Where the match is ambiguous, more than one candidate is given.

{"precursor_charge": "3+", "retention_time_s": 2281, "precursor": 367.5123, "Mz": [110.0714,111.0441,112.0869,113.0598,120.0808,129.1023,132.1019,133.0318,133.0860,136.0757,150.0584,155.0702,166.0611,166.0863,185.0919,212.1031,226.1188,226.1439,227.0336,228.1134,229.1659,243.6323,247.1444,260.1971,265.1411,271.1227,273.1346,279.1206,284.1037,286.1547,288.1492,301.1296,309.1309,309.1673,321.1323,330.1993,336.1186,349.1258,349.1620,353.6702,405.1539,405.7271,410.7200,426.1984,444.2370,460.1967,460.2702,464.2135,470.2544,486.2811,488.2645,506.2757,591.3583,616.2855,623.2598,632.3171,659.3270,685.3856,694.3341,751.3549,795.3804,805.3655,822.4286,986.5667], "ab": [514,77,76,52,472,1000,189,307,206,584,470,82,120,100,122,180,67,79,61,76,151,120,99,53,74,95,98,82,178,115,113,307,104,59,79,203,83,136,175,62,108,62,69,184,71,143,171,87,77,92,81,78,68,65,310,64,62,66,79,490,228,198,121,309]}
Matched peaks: Y immonium = 136.0757, b6 = 751.3549, y1 = 150.0584, b4 = 464.2135, y4-H2O = 488.2645, y4 = 506.2757, R-NH3 immonium = 112.0869
First choice: KYGDMRVTM
Confidence: confident
Mods: none
Calculated monoisotopic mass: 1099.5154 Da
Precursor mass error: -0.3 ppm
Bonds covered: 4 of 8
Source protein: Dedicator of cytokinesis protein 4 (DOCK4, Q8N1I0)
Position in protein: 1036-1044
Taxon: Homo sapiens
Observed mass: 1099.515 Da
Stretches of unproven order: K1-D4, V7-T8

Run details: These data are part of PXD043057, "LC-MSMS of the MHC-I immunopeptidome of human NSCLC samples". Species: Homo sapiens. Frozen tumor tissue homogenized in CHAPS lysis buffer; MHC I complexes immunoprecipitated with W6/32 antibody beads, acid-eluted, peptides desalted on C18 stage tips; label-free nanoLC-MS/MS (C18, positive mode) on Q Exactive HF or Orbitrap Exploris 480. Conditions of this sample: material: lung tumor tissue; clinical group: non-small cell lung carcinoma; extract: MHC class I immunoprecipitation (W6/32), eluted peptides. The experiment did not involve protease digestion of the sample.